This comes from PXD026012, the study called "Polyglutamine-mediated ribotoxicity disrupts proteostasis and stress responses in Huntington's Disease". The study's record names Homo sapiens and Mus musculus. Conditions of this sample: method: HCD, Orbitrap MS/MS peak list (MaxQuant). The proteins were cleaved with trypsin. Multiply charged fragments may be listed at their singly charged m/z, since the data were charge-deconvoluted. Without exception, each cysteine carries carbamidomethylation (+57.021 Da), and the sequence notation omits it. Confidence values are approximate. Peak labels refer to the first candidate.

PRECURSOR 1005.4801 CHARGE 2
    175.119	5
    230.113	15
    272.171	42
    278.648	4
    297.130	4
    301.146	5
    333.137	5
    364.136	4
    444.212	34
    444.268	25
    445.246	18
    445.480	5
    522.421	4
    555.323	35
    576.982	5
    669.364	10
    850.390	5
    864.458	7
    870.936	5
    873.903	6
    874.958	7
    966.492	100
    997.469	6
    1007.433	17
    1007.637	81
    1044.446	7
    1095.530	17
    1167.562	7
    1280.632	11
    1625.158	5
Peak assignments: y9 (966.492), y2 (272.171), y5 (555.323), y10 (1095.530), b2 (230.113), y12 (1280.632), y6 (669.364), b11 (1044.446), b3 (301.146), y1 (175.119)
Proposed sequence: TQAGDGSLNAEPAENPSVPR
Conf.: strong, 90%
Mods: none | Formula: C82H132N26O33 | Calculated mass: 2008.9450 Da | Mass error: +0.3 ppm | Cleavages seen: 9 of 19 | Organism: Mus musculus